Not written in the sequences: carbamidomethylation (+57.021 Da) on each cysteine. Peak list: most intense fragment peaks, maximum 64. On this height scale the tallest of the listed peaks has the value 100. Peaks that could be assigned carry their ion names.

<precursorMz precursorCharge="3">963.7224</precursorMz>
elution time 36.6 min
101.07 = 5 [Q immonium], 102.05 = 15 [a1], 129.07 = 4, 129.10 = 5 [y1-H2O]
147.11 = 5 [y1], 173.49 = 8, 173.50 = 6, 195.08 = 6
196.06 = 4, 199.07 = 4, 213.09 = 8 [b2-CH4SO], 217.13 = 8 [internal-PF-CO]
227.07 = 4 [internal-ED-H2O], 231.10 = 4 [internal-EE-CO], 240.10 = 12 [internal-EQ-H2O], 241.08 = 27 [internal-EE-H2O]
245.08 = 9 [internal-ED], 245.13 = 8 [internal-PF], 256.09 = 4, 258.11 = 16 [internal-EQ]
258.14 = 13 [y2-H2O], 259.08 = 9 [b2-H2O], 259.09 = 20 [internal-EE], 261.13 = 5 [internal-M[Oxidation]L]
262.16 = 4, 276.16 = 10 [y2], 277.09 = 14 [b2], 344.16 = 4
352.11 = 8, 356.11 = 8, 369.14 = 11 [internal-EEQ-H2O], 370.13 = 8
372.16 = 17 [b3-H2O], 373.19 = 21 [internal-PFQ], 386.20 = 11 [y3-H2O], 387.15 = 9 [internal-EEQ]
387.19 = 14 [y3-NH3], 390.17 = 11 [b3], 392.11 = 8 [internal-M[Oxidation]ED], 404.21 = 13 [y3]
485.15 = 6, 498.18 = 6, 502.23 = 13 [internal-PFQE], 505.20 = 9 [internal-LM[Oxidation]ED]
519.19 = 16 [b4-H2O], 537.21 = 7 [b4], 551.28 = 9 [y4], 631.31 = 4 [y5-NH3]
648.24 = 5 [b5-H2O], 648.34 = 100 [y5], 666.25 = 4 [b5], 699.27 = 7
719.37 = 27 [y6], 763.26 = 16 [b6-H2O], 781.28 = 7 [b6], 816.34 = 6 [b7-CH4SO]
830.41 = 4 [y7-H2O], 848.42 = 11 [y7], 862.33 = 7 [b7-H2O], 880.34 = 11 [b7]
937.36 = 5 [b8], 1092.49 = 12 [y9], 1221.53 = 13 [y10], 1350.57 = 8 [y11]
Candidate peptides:
  EM[Oxidation]LM[Oxidation]EDVGSEEEQEEEDEAPFQEK	99%
Elemental formula: C117H177N27O54S2
Monoisotopic mass: 2888.1376 Da
Mass error: +2.7 ppm
Explained intensity: 87%
Cleavages seen: 17 of 23
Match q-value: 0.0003
Protein's organism: Homo sapiens
Observed mass: 2888.145 Da
Residues whose order the peaks leave open: E1-M2, S9-Q13, E16-D17

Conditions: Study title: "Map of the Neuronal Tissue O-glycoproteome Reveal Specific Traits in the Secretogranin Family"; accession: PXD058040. Species: Homo sapiens. The study maps GalNAc-type O-glycosylation and glycosaminoglycan (GAG) attachment sites on neuronal proteins. These runs analyse GAG-glycopeptides from the secretome of wild-type SH-SY5Y neuroblastoma cells, used to identify GAG attachment sites, for example on Chromogranin A. The sample: strain: SH-SY5Y; material: conditioned culture medium (secretome); genotype: wild type; medium: serum-free RPMI. Digestion: trypsin. Precursors were fragmented using HCD; instrument: Orbitrap Fusion.